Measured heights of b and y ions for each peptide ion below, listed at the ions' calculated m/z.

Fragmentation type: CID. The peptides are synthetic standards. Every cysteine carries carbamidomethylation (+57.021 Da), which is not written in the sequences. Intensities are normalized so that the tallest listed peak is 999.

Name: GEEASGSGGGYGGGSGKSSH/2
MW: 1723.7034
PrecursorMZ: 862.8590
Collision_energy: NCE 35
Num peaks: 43
316.114 60 b3
330.141 160 y3
387.151 100 b4
458.236 60 y4
474.183 20 b5
497.223 70 y11^2
515.257 130 y5
525.734 40 y12^2
531.205 130 b6
597.760 70 y14^2
602.289 160 y6
618.237 70 b7
626.271 260 y15^2
659.311 160 y7
669.787 490 y16^2
675.258 20 b8
698.292 50 b17^2
705.306 999 y17^2
716.332 290 y8
732.279 80 b9
741.808 20 b18^2
769.827 819 y18^2
773.354 659 y9
785.324 50 b19^2
789.301 70 b10
834.348 40 y19^2
936.417 320 y10
952.364 30 b11
993.438 300 y11
1009.386 80 b12
1050.460 310 y12
1066.407 20 b13
1107.481 609 y13
1123.429 40 b14
1194.513 410 y14
1210.461 30 b15
1251.535 599 y15
1267.482 30 b16
1338.567 350 y16
1395.577 190 b17
1409.604 50 y17
1482.609 280 b18
1569.641 10 b19

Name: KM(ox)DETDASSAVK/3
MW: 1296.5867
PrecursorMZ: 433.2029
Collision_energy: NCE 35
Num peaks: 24
147.113 70 y1
159.113 20 y3^2
202.629 20 y4^2
246.181 120 y2
276.138 20 b2
281.663 180 y6^2
311.131 270 b5^2
317.218 110 y3
339.177 280 y7^2
368.645 470 b6^2
389.701 140 y8^2
391.165 60 b3
404.250 999 y4
447.679 100 b8^2
491.282 739 y5
520.207 180 b4
526.714 50 b10^2
562.320 500 y6
576.248 240 b11^2
585.253 30 y11^2
621.255 240 b5
677.346 240 y7
736.282 220 b6
807.319 40 b7

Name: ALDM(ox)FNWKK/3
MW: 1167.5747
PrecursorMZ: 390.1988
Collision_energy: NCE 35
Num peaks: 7
185.128 60 b2
288.169 40 y4^2
435.221 40 y6^2
461.287 40 y3
492.734 999 y7^2
549.276 140 y8^2
575.330 20 y4